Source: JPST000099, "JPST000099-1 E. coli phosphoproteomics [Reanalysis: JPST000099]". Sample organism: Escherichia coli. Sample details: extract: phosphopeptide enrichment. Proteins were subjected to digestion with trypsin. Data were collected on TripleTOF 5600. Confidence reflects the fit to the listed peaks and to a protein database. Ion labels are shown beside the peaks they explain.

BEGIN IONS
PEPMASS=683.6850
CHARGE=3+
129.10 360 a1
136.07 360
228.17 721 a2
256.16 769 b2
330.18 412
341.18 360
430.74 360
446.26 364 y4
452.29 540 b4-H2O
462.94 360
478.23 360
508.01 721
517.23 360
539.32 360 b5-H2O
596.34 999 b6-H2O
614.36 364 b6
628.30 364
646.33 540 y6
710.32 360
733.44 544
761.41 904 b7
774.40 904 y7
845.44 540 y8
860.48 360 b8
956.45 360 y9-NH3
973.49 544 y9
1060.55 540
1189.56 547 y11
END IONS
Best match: [Carbamidomethyl]-VVTLSGFVESQAQAEEAVK 0.70 or none of these 0.30